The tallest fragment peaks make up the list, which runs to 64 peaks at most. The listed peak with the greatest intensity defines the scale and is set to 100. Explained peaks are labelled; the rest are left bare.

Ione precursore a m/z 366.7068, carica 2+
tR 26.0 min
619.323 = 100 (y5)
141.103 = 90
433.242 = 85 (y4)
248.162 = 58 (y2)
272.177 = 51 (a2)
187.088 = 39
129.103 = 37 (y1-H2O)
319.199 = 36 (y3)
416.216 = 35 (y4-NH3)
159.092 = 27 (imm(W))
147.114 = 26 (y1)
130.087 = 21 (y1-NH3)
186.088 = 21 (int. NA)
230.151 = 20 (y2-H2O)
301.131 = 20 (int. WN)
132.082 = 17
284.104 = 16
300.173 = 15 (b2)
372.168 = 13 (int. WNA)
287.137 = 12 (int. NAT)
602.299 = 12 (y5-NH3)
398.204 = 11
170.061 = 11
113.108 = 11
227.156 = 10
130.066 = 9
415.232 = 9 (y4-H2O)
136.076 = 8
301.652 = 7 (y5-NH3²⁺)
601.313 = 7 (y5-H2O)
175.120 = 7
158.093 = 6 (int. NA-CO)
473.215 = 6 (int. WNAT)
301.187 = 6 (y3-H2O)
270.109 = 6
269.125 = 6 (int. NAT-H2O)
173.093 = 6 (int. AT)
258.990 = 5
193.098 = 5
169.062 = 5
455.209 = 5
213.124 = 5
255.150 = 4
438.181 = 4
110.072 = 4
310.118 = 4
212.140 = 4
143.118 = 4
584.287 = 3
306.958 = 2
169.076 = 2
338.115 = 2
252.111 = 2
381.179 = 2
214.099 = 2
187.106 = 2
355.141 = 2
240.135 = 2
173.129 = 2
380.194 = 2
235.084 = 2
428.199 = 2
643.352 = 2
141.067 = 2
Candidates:
1. LWNATK, medium
2. IWNATK, very low

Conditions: The origin of the sample is Homo sapiens. Digestion of the proteins employed trypsin. The spectra were recorded with HCD fragmentation.